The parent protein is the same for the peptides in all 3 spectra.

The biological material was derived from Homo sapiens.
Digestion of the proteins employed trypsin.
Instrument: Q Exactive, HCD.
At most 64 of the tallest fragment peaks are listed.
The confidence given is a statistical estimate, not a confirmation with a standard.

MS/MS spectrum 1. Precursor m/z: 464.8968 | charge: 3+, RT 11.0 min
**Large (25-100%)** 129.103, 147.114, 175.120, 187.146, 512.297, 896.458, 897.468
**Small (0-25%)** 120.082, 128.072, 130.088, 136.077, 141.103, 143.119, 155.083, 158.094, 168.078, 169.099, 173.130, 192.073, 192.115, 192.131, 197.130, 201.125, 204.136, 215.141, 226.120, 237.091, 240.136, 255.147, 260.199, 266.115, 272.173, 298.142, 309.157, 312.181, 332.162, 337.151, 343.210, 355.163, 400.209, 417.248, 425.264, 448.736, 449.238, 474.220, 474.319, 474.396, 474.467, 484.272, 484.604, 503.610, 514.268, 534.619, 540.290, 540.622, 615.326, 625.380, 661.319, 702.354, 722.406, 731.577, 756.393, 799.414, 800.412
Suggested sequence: EKM(+15.99)SM(+15.99)EISIHR (near certain, 99%)
Assignments: 175.120 (y1 +R), 312.181 (y2 +H), 425.264 (y3 +I), 512.297 (y4 +S), 625.380 (y5 +I), 158.094 (y1-NH3), 240.136 (b2-H2O)

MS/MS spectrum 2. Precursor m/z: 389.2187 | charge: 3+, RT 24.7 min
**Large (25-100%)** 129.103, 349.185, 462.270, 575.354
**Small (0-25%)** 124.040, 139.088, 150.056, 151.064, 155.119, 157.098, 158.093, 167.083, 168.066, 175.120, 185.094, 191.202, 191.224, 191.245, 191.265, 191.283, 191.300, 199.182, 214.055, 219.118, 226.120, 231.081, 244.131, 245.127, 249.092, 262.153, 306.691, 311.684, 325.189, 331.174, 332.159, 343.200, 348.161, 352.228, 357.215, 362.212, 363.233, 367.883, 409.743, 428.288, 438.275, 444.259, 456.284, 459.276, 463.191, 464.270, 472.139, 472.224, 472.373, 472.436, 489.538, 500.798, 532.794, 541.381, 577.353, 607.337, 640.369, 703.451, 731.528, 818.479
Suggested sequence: TM(+15.99)VDKLLSSR (near certain, 99%)
Assignments: 175.120 (y1 +R), 262.153 (y2 +S), 349.185 (y3 +S), 462.270 (y4 +L), 575.354 (y5 +L), 703.451 (y6 +K), 352.228 (y6 2+), 818.479 (y7 +D), 409.743 (y7 2+), 459.276 (y8 2+ +V), 532.794 (y9 2+ +M(+15.99)), 249.092 (b2 +TM(+15.99)), 348.161 (b3 +V), 463.191 (b4 +D), 158.093 (y1-NH3), 245.127 (y2-NH3), 331.174 (y3-H2O), 332.159 (y3-NH3), 444.259 (y4-H2O), 500.798 (y9-CH4SO 2+), 185.094 (b2-CH4SO), 231.081 (b2-H2O), 640.369 (b6-CH4SO), 367.883 (parent-CH4SO 3+), 244.131 (internal DK), 343.200 (internal VDK), 357.215 (internal DKL), 456.284 (internal VDKL)

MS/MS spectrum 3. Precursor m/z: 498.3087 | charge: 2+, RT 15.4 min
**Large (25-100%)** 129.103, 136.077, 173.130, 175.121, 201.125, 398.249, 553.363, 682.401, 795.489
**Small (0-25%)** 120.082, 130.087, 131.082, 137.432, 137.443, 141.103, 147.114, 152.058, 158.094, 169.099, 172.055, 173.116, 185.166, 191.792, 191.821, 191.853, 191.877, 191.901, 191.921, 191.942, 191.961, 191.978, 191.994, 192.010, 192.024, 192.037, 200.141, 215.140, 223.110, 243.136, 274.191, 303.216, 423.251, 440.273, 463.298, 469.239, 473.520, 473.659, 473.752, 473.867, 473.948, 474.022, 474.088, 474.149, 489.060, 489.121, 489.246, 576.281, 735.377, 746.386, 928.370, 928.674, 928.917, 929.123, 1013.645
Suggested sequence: SLLELHKR (near certain, 99%)
Assignments: 175.121 (y1 +R), 303.216 (y2 +K), 440.273 (y3 +H), 553.363 (y4 +L), 682.401 (y5 +E), 795.489 (y6 +L), 398.249 (y6 2+), 201.125 (b2 +SL), 158.094 (y1-NH3), 423.251 (y3-NH3), 173.130 (a2), 215.140 (internal LE-CO), 243.136 (internal LE)

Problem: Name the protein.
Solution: Serine/threonine-protein kinase PLK1 (PLK1, P53350).

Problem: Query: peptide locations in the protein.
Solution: EKMSMEISIHR (96-106), SLLELHKR (137-144), TMVDKLLSSR (585-594).

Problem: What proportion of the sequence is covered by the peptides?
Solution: The protein has 603 residues and they cover 29 of them (5%).